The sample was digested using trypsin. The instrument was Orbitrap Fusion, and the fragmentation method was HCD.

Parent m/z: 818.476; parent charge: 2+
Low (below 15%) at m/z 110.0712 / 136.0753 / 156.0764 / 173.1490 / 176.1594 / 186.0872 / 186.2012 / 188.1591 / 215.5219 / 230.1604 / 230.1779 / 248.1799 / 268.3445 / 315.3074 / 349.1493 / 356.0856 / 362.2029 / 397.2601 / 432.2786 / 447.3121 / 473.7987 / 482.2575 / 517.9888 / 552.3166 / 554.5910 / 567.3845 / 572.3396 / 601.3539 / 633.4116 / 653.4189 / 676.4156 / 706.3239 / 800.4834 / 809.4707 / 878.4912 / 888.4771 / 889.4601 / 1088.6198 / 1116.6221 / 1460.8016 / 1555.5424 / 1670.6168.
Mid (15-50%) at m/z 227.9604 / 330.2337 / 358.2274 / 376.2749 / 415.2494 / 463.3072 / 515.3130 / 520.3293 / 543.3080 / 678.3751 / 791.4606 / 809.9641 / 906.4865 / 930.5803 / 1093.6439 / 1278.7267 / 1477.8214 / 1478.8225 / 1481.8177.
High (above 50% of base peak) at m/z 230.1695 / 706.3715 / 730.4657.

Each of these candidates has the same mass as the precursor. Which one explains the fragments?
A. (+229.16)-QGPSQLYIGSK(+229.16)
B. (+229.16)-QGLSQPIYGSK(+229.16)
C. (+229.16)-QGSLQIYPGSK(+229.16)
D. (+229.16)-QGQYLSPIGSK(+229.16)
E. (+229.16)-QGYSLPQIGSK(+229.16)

D
Matching b and y ions: 8 for A, 7 for B, 7 for C, 14 for D and 8 for E.

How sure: 0.99
Annotated peaks: Imm-Y 136.0753, internal GQ 186.0872, tag ion 230.1695, a1 330.2337, internal GQY 349.1493, b1 358.2274, y1 376.2749, b2 415.2494, y2 463.3072, a3 515.3130, y3 520.3293, b3 543.3080, y4 633.4116, a4 678.3751, b4 706.3715, y5 730.4657, precursor-H2O++ 809.4707, precursor-NH3++ 809.9641, a6 878.4912, b6-H2O 888.4771, b6-NH3 889.4601, b6 906.4865, y7 930.5803, y8 1093.6439, b8 1116.6221, y10 1278.7267